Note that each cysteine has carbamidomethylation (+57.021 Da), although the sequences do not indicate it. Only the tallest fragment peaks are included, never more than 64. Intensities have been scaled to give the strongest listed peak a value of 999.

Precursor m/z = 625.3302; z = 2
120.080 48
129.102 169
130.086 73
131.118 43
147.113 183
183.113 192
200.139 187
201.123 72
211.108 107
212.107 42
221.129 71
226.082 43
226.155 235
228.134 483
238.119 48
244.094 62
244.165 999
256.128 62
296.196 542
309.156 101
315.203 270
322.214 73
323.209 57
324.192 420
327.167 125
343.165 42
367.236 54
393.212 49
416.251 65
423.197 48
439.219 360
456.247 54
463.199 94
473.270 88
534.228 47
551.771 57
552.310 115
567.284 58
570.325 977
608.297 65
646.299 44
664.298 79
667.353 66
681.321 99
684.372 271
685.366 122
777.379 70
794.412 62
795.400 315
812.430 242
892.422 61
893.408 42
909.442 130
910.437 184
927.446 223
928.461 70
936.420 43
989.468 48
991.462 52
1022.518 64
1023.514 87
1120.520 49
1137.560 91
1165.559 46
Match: LNID[Dehydrated]QNPGTAPK
Confidence in the match: 80%
Could also be: -
Interpreted peaks: 244.165 is y2; 570.325 is y6; 228.134 is b2; 324.192 is b3-NH3; 795.400 is y8-NH3; 684.372 is y7; 315.203 is y3; 812.430 is y8; 226.155 is y2-H2O; 200.139 is a2; 147.113 is y1; 129.102 is y1-H2O; 909.442 is y9; 327.167 is internal PGTA; 552.310 is y6-H2O; 211.108 is b2-NH3; 473.270 is y5; 130.086 is y1-NH3; 777.379 is b7; 416.251 is y4; 1022.518 is y10; 256.128 is internal PGT; 794.412 is y8-H2O; 892.422 is y9-NH3; 323.209 is b3-H2O; 456.247 is y5-NH3; 989.468 is b10-NH3; 238.119 is internal PGT-H2O; 226.082 is internal D[Dehydrated]Q

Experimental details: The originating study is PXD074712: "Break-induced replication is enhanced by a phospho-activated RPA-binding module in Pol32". Organisms in this study: Escherichia coli and Saccharomyces cerevisiae. Sample conditions: material: recombinant Trx-Pol32 RBM (aa 248-264) fusion protein expressed in E. coli; treatment: in vitro kinase reaction with TAP-tagged Cdc5. Protein cleavage by trypsin. Acquired on Orbitrap Exploris 480 with HCD.